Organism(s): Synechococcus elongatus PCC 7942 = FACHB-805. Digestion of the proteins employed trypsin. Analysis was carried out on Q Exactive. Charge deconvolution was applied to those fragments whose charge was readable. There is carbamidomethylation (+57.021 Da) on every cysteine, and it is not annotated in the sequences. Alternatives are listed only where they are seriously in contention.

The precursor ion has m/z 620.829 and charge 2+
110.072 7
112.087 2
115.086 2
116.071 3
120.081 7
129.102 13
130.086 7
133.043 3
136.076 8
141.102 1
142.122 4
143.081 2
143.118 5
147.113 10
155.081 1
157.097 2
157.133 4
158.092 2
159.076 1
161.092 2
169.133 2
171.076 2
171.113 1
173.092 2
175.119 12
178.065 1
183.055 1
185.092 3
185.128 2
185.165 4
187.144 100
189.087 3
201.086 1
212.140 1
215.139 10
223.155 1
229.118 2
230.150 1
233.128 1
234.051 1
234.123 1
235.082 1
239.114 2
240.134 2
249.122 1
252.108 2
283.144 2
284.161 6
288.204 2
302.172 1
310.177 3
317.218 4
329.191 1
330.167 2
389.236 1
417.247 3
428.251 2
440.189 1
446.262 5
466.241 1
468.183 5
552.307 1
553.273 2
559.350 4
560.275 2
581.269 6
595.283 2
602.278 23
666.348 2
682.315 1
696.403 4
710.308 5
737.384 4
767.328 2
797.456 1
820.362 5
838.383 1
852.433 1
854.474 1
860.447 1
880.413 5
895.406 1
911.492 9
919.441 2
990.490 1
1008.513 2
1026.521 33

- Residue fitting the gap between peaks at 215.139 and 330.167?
  Taking the difference yields 115.028, in agreement with aspartate (D), residue mass 115.027.

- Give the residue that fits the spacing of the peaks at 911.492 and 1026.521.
  The two peaks differ by 115.029; this matches aspartate (D), residue mass 115.027.

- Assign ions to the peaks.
  147.113 is y1 +K, 317.218 is y3 +GL, 446.262 is y4 +E, 559.350 is y5 +I, 696.403 is y6 +H, 797.456 is y7 +T, 854.474 is y8 +G, 911.492 is y9 +G, 1026.521 is y10 +D, 215.139 is b2 +TI, 330.167 is b3 +D, 682.315 is b7, 129.102 is y1-H2O, 130.086 is y1-NH3, 428.251 is y4-H2O, 1008.513 is y10-H2O, 187.144 is a2, 302.172 is a3, 143.118 is internal-GL-CO, 159.076 is internal-GT, 171.113 is internal-GL, 229.118 is internal-ID, 239.114 is internal-TH, 110.072 is Imm-H

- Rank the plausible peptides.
  TIDGGTHIEGLK, probability 99%

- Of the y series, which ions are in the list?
  y1, y3, y4, y5, y6, y7, y8, y9 and y10.

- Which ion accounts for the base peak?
  At m/z 187.144: a2, corresponding to the first 2 residues (TI), charge 1+, minus CO.

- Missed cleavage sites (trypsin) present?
  No missed sites.